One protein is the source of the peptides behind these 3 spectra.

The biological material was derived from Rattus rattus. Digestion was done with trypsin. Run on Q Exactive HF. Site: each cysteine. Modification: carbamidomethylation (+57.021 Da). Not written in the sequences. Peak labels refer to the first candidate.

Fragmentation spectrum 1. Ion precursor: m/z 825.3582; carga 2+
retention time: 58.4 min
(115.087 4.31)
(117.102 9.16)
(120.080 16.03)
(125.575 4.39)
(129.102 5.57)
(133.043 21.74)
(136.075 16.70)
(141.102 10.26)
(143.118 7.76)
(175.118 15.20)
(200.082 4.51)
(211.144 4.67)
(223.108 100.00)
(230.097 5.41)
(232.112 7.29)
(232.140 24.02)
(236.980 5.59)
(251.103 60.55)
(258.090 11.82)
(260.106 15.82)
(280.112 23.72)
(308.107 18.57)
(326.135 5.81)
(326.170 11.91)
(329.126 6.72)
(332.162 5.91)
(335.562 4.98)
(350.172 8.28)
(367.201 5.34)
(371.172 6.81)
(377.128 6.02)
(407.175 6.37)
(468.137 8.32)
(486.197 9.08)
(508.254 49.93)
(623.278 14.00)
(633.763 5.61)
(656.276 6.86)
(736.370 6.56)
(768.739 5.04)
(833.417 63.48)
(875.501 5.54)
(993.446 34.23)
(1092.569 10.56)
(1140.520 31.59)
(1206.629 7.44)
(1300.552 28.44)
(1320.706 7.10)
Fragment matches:
a2	223.11
y7	833.42
b2	251.10
y4	508.25
y8	993.45
y9	1140.52
y10	1300.55
y2	232.14
internal CF-CO	280.11
immonium C(cam)	133.04
internal CF	308.11
immonium Y	136.08
immonium F	120.08
internal VC	260.11
y1	175.12
y5	623.28
internal PLD	326.17
internal CP	258.09
internal CFC	468.14
b3	350.17
internal VC-CO	232.11
y6	736.37
internal VCF	407.18
b3-H2O	332.16
internal CP-CO	230.10
internal PL	211.14
Plausible peptides:
#1 SYVCFCPLDFEGR | 0.99

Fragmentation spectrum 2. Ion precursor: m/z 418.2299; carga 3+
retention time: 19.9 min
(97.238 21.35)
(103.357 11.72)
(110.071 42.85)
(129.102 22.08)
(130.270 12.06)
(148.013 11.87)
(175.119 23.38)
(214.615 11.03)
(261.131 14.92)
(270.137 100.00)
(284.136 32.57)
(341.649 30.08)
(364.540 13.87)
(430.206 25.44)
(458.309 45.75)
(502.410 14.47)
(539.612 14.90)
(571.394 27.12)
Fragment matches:
y4	458.31
immonium H	110.07
b5²⁺	284.14
b6²⁺	341.65
y5	571.39
b4	430.21
y1	175.12
Plausible peptides:
#1 GRTDHDIALVR | 0.99

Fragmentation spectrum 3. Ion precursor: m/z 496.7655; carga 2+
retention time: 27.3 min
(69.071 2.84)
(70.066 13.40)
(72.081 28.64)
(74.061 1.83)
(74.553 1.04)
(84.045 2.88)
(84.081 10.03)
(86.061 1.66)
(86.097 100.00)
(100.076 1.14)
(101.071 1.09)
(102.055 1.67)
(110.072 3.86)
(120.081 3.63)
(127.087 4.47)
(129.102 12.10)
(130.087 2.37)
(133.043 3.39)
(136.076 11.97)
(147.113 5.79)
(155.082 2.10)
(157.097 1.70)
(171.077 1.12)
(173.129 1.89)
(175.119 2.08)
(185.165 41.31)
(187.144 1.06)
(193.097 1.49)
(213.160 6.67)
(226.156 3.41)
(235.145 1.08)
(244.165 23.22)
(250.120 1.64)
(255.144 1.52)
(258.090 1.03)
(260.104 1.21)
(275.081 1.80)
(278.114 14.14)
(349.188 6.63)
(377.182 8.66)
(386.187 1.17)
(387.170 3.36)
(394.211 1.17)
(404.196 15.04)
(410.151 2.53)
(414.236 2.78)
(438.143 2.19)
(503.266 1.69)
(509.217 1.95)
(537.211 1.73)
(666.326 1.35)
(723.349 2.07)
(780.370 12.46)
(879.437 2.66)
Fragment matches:
immonium L/I	86.10
a2	185.17
immonium V	72.08
y2	244.17
y3	404.20
internal GGY	278.11
immonium P	70.07
y7	780.37
y1-H2O	129.10
immonium Y	136.08
immonium K-NH3	84.08
internal VGGY	377.18
b2	213.16
y1	147.11
y2-H2O	226.16
immonium C(cam)	133.04
y3-NH3	387.17
y8	879.44
y1-NH3	130.09
y6	723.35
internal VG	157.10
y4	503.27
y5	666.33
internal VC	260.10
y3-H2O	386.19
internal CP	258.09
Plausible peptides:
#1 IVGGYVCPK | 0.99

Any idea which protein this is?
Coagulation factor VII (F7, Q8K3U6, Rattus norvegicus).

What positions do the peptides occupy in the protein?
SYVCFCPLDFEGR (108-120), IVGGYVCPK (194-202), GRTDHDIALVR (278-288).

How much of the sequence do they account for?
Sequence coverage: 33/446 residues, 7%.